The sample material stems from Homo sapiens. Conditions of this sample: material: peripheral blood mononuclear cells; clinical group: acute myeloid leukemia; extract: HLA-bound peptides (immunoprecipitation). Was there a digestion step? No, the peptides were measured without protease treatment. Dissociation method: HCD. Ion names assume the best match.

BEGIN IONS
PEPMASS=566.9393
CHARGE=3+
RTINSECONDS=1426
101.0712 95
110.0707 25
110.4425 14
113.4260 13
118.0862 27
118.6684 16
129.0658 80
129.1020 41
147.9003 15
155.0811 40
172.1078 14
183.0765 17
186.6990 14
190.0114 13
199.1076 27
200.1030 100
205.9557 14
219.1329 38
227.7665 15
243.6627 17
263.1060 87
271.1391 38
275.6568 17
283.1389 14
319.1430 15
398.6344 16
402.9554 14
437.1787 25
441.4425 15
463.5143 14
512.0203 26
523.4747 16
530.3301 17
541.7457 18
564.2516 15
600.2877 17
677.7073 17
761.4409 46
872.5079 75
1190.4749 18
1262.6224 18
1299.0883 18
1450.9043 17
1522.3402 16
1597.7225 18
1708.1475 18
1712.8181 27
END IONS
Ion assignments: {"a2": 101.07, "H immonium": 110.07, "y1": 118.09, "b2": 129.07, "a3": 172.11, "b3": 200.10, "y2": 219.13, "int. AAQ": 271.14, "int. PSHD": 437.18, "y13²⁺": 600.29}
Leading candidate: GAAQATPSHDAKGGGSSTV [fairly high, 90%]
Elemental formula: C68H111N23O28
Precursor error: -0.5 ppm
Backbone bonds with an ion: 5 of 18
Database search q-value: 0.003
Protein: LIM domain-containing protein 2 (LIMD2, Q9BT23)